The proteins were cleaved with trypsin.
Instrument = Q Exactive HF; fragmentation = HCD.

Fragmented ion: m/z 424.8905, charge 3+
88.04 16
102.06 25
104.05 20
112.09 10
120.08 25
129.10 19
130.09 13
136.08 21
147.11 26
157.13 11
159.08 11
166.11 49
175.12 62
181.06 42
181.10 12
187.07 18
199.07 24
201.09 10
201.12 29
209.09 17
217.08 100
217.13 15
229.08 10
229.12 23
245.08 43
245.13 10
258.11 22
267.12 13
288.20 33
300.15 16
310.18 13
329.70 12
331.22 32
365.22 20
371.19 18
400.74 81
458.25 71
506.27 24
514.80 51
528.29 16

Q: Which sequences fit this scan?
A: DELDAAIVDRR
Posterior probability: 99%
Alternative assignments: none close

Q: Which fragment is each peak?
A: y1 (175.12); y2 (331.22); y2++ (166.11); y5++ (329.70); y6++ (365.22); y7++ (400.74); y8++ (458.25); y9++ (514.80); b2 (245.08); y4-NH3 (528.29); a1 (88.04); a2 (217.08); int(DA-CO) (159.08); int(DA) (187.07); int(LD-CO) (201.12); int(LD) (229.12); int(DAA) (258.11); int(LDA) (300.15); int(LDAA) (371.19); Imm-E (102.06); Imm-R-NH3 (112.09)

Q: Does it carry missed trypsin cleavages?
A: 1 missed: after R10.

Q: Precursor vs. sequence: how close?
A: The computed m/z is 424.8896; the error is therefore +2.1 ppm.

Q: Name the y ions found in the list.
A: y1, y2, y5, y6, y7, y8 and y9.

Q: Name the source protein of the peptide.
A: Intermediate filament protein ifb-2 (ifb-2, Q19286, Caenorhabditis elegans), residues 186 to 196.